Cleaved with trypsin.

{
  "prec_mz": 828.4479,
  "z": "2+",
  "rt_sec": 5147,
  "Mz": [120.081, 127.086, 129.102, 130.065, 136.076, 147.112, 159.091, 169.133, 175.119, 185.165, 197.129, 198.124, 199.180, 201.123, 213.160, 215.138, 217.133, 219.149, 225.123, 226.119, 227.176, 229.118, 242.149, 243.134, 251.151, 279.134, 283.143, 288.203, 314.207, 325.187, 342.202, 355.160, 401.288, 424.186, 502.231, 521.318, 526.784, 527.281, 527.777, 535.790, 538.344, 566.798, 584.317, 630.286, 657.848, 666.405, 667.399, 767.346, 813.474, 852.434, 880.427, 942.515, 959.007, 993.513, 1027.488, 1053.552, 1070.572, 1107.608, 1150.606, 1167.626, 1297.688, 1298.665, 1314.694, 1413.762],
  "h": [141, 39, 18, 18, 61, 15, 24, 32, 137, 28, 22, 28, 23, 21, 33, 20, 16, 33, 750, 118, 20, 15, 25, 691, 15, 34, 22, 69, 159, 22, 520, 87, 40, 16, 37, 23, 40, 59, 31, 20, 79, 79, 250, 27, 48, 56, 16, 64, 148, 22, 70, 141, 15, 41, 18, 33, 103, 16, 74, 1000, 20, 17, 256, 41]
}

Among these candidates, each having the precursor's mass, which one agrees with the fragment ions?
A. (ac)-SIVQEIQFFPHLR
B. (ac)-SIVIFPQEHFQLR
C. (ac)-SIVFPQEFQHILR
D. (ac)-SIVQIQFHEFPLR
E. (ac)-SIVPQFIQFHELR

It's C: (ac)-SIVFPQEFQHILR.

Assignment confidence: 0.99
Peak annotations: y9 = 1167.626 | b2-H2O = 225.123 | b2 = 243.134 | b3 = 342.202 | y10 = 1314.694 | y9(2+) = 584.317 | a3 = 314.207 | y6 = 813.474 | imm F = 120.081 | y7 = 942.515 | y1 = 175.119 | int PQ = 226.119 | y8 = 1070.572 | int PQE = 355.160 | y4 = 538.344 | y9-NH3 = 1150.606 | y2 = 288.203 | int PQEFQH = 767.346 | y8-NH3(2+) = 527.281 | y5 = 666.405 | y10(2+) = 657.848 | y11 = 1413.762 | y3 = 401.288 | y8-H2O(2+) = 526.784 | int FPQE = 502.231 | y8-NH3 = 1053.552 | int IV = 213.160 | int IV-CO = 185.165 | int PQ-CO = 198.124 | int PQEFQ = 630.286 | y4-NH3 = 521.318 | int IL-CO = 199.180 | int IL = 227.176 | y8(2+) = 535.790 | a2 = 215.138 | int HI = 251.151